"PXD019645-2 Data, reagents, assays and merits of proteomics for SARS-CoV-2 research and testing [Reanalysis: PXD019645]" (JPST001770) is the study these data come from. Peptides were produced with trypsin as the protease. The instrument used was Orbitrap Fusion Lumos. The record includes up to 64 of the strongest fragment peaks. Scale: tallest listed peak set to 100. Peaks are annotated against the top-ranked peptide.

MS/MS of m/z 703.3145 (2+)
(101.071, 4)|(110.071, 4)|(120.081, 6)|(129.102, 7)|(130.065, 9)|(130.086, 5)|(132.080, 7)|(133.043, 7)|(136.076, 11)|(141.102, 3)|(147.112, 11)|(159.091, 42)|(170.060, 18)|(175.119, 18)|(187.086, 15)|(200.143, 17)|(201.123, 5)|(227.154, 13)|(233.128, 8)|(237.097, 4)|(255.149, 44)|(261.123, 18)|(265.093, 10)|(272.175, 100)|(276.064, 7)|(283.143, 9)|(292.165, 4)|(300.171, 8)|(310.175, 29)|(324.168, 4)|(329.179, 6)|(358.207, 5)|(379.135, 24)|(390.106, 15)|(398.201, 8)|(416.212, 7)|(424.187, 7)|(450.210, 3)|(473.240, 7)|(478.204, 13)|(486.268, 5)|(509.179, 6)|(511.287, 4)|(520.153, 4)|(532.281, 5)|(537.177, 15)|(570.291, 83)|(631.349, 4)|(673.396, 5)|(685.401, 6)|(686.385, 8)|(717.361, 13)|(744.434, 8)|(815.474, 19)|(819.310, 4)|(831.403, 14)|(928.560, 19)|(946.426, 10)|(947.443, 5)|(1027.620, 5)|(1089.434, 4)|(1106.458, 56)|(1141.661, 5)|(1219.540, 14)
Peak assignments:
  147.112 y1 +K
  310.175 y2 +Y
  473.240 y3 +Y
  570.291 y4 +P
  717.361 y5 +F
  831.403 y6 +N
  946.426 y7 +D
  1106.458 y8 +C[Carbamidomethyl]
  1219.540 y9 +I
  300.171 b2 +WI
  129.102 y1-18
  130.086 y1-17
  292.165 y2-18
  1089.434 y8-17
  819.310 b6-17
  272.175 a2
  233.128 PY-28 internal
  261.123 PY internal
  276.064 C[Carbamidomethyl]D internal
  390.106 C[Carbamidomethyl]DN internal
  424.187 PYY internal
  537.177 C[Carbamidomethyl]DNF internal
  120.081 imm. F
  133.043 imm. C(cam)
  136.076 imm. Y
  159.091 imm. W
Top candidate: WIC[Carbamidomethyl]DNFPYYK
Reliability: very high, 99%
Modified residues: carbamidomethylation on C3 | Theoretical neutral mass: 1404.6173 Da | Precursor error: -2.0 ppm | Explained intensity: 58% | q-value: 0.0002 | Neutral mass: 1404.614 Da | Order taken from the database: none